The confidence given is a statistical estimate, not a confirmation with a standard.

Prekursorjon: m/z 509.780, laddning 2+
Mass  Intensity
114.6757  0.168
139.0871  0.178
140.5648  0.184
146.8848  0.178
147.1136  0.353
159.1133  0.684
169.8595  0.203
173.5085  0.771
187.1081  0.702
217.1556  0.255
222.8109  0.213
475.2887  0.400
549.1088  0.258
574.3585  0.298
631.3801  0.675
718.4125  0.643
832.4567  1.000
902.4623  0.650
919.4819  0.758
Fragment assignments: 147.1136 -> y1 +K, 475.2887 -> y4 +QTV, 574.3585 -> y5 +V, 631.3801 -> y6 +G, 718.4125 -> y7 +S, 832.4567 -> y8 +N, 919.4819 -> y9 +S, 187.1081 -> b2 +VS, 902.4623 -> y9-NH3, 159.1133 -> a2
Ranked matches:
1. VSNSGVQTVK | 99%
Molecular formula: C42H75N13O16
Share of listed intensity explained: 72%
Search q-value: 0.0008
Observed mass: 1017.545 Da

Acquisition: Sampled organism(s): Mytilus edulis. Digest: trypsin. The mass spectrometer used for acquisition was Orbitrap Fusion.